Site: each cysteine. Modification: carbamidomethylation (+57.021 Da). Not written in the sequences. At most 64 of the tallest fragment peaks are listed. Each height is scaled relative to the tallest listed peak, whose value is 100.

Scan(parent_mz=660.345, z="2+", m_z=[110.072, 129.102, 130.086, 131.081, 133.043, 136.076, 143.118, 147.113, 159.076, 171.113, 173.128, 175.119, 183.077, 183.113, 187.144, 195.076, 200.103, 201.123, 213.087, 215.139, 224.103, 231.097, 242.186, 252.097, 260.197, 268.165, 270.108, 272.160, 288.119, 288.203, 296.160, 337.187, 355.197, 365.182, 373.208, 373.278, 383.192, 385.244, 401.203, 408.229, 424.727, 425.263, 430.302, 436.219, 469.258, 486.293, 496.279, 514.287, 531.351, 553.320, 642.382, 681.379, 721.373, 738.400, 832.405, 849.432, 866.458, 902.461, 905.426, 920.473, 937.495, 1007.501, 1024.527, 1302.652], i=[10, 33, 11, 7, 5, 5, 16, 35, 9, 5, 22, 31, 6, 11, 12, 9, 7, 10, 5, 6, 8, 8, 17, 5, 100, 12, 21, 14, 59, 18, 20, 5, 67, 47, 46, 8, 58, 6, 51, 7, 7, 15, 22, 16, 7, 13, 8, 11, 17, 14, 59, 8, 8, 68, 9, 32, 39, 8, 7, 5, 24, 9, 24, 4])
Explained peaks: 175.119 is y1 | 288.203 is y2 | 425.263 is y3 | 553.320 is y4 | 681.379 is y5 | 738.400 is y6 | 866.458 is y7 | 937.495 is y8 | 1024.527 is y9 | 183.077 is b2 | 296.160 is b3 | 383.192 is b4 | 721.373 is y6-NH3 | 849.432 is y7-NH3 | 920.473 is y8-NH3 | 1007.501 is y9-NH3 | 365.182 is b4-H2O | 436.219 is b5-H2O | 268.165 is a3 | 355.197 is a4 | 272.160 is internal ALS | 110.072 is immonium H
Ranking:
  [Gln->pyro-Glu]-QALSAQGQQHLR: near certain, 99%
Formula: C55H90N20O18
Calculated monoisotopic mass: 1318.6742 Da
Matched intensity: 43%
Cleavages seen: 10 of 11
Order not fixed by the main ion series: Q1-A2

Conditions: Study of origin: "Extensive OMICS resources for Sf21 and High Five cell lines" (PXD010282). Species listed for the study: Spodoptera frugiperda and Trichoplusia ni. The sample: strain: Sf21; material: cells; extract: tryptic peptides, high pH reversed-phase prefractionated; method: MaxQuant Andromeda peak list, HCD FTMS. enzyme=trypsin. The software merged each recognised isotope cluster into one peak at charge 1.